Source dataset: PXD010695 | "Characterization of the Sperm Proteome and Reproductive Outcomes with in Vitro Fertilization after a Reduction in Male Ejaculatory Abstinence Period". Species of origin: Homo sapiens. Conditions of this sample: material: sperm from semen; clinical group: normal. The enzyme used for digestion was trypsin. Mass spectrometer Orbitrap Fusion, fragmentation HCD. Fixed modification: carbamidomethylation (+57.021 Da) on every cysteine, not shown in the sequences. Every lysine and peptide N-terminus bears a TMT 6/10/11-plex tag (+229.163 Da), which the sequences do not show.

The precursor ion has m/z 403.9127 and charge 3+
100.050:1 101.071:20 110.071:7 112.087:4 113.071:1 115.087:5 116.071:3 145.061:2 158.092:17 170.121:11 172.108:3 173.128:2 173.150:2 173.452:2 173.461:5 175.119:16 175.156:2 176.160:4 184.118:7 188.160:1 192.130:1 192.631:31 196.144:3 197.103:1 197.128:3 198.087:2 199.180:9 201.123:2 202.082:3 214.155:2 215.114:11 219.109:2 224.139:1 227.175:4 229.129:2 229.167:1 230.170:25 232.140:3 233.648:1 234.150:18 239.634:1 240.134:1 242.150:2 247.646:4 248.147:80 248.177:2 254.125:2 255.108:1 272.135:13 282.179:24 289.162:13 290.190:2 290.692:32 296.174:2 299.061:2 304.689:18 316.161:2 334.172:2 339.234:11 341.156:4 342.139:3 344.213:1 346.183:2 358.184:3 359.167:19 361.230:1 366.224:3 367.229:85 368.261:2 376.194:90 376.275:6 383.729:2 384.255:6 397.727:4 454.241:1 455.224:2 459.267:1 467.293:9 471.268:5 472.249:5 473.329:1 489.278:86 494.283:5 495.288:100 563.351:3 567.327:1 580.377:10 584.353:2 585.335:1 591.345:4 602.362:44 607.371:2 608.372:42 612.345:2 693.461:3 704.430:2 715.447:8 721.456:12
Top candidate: HQLLISGGR, 0.99
Molecular formula: C50[13C]4H93N16[15N]O14
Error: -2.5 ppm
Explained intensity: 78%
Backbone bonds with an ion: 8 of 8
Source protein: DmX-like protein 1 (DMXL1, Q9Y485)
Organism: Homo sapiens
Observed mass: 1208.716 Da
Stretches of unproven order: none
Interpreted peaks: 175.12: y1; 232.14: y2; 289.16: y3; 376.19: y4; 489.28: y5; 602.36: y6; 715.45: y7; 367.23: b1; 184.12: b1(2+); 495.29: b2; 248.15: b2(2+); 608.37: b3; 304.69: b3(2+); 721.46: b4; 361.23: b4(2+); 158.09: y1-NH3; 215.11: y2-NH3; 272.14: y3-NH3; 358.18: y4-H2O; 359.17: y4-NH3; 471.27: y5-H2O; 472.25: y5-NH3; 584.35: y6-H2O; 585.34: y6-NH3; 239.63: b2-NH3(2+); 591.35: b3-NH3; 296.17: b3-NH3(2+); 704.43: b4-NH3; 339.23: a1; 467.29: a2; 580.38: a3; 693.46: a4; 145.06: internal-SG; 173.13: internal-IS-CO; 199.18: internal-LL-CO; 201.12: internal-IS; 202.08: internal-SGG; 214.16: internal-QL-CO; 227.18: internal-LL; 242.15: internal-QL; 101.07: Q immonium; 110.07: H immonium; 112.09: R-NH3 immonium; 230.17: whole tag